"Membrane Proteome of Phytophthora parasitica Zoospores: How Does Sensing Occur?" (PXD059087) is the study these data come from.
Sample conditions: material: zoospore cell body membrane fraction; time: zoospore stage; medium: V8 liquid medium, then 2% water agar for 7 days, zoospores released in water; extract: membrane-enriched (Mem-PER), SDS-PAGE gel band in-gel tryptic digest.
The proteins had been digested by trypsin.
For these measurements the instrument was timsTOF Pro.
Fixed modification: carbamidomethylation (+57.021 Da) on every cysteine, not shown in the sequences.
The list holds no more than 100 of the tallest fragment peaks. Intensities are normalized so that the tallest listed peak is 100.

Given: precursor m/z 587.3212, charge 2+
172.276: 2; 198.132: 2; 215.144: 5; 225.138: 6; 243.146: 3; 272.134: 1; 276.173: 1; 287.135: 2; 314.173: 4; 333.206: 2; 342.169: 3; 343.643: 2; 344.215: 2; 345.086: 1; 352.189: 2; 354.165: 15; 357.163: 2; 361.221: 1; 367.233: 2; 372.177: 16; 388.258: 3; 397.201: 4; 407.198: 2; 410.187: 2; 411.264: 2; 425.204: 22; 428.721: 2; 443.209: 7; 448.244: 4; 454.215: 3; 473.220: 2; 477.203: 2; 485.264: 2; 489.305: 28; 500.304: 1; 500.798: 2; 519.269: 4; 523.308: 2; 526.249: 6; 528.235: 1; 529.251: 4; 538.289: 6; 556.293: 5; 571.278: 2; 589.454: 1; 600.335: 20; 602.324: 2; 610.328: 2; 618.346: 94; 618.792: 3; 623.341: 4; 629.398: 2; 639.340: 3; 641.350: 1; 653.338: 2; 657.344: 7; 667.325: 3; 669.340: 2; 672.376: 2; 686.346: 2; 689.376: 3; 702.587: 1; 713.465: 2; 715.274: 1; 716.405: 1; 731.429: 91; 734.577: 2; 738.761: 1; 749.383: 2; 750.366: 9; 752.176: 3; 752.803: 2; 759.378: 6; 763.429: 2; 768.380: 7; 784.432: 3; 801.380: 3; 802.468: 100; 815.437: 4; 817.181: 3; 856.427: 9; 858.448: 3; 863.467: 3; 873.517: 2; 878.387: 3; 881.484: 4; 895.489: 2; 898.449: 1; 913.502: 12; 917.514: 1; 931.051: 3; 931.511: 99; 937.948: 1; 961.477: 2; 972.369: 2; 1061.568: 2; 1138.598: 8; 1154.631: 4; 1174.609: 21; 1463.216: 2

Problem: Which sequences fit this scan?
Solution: ELEALETIQK
ID confidence: near certain, 99%
Lower-ranked matches: n/a

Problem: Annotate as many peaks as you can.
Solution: int. LEA = 314.173; b3-H2O = 354.165; b3 = 372.177; y3 = 388.258; b4-H2O = 425.204; b4 = 443.209; y4 = 489.305; b5-H2O = 538.289; b5 = 556.293; y5-H2O = 600.335; y5 = 618.346; b6-H2O = 667.325; y6 = 731.429; b7-H2O = 768.380; y7 = 802.468; y8-H2O = 913.502; y8 = 931.511